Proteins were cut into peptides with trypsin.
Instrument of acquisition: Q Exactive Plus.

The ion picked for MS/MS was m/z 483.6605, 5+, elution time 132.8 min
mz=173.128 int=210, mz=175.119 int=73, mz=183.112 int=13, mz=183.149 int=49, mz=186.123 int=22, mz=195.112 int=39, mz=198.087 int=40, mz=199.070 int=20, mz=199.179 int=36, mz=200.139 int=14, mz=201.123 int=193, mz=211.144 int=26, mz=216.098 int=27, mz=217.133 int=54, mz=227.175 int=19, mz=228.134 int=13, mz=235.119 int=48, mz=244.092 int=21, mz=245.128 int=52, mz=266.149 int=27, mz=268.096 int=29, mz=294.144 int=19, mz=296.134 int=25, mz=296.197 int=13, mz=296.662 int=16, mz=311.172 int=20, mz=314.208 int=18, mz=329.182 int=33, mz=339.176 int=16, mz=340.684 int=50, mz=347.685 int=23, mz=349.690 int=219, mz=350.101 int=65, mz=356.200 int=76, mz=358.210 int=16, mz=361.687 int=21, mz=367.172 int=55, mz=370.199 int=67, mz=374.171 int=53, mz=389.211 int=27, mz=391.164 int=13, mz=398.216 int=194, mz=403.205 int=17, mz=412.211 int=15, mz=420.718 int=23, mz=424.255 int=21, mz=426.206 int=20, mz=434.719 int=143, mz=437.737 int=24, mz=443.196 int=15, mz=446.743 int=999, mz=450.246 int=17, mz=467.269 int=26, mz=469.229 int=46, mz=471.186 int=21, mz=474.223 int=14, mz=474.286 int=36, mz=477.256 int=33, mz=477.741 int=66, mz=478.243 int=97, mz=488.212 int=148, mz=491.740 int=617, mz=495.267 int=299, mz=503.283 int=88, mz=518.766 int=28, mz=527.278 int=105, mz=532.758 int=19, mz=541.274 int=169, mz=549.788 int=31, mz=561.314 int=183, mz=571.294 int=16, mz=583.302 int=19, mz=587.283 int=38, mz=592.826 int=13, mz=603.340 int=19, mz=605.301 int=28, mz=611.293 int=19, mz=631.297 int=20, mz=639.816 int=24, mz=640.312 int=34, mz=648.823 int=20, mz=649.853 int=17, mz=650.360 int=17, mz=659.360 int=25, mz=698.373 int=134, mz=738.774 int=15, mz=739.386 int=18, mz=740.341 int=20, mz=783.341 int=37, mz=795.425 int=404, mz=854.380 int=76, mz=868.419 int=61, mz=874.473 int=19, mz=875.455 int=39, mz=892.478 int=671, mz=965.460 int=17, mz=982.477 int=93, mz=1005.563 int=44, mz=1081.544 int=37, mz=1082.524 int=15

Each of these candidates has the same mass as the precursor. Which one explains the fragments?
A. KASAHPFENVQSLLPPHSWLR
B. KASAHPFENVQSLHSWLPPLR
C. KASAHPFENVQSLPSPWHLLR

It is A, KASAHPFENVQSLLPPHSWLR.

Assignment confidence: very high, 99%
Peak identities: 173.13 is internal-SL-CO | 175.12 is y1 | 183.11 is b2-NH3 | 183.15 is internal-LP-CO | 195.11 is internal-PP | 198.09 is internal-QS-H2O | 199.18 is internal-LL-CO | 200.14 is b2 | 201.12 is internal-SL | 211.14 is internal-LP | 216.10 is internal-QS | 217.13 is internal-PF-CO | 227.18 is internal-LL | 228.13 is internal-VQ | 235.12 is internal-HP | 244.09 is internal-EN | 245.13 is internal-PF | 296.13 is internal-SAH | 296.20 is internal-SLL-H2O | 296.66 is b6++ | 311.17 is internal-QSL-H2O | 314.21 is internal-SLL | 329.18 is internal-QSL | 340.68 is y5-H2O++ | 349.69 is y5++ | 358.21 is b4 | 361.69 is b7-NH3++ | 367.17 is internal-ASAH | 370.20 is b7++ | 374.17 is internal-PFE | 389.21 is y6-H2O++ | 391.16 is internal-FEN | 398.22 is y6++ | 426.21 is b8-NH3++ | 434.72 is b8++ | 437.74 is y7-H2O++ | 446.74 is y7++ | 467.27 is a5 | 474.29 is y3 | 477.26 is b5-H2O | 478.24 is b5-NH3 | 488.21 is internal-PFEN | 491.74 is b9++ | 495.27 is b5 | 503.28 is y8++ | 532.76 is b10-NH3++ | 541.27 is b10++ | 561.31 is y4 | 587.28 is internal-PFENV | 603.34 is y10++ | 605.30 is b11++ | 639.82 is b12-H2O++ | 640.31 is b12-NH3++ | 648.82 is b12++ | 698.37 is y5 | 739.39 is b7 | 795.43 is y6 | 874.47 is y7-H2O | 875.46 is y7-NH3 | 892.48 is y7 | 982.48 is b9 | 1005.56 is y8 | 1081.54 is b10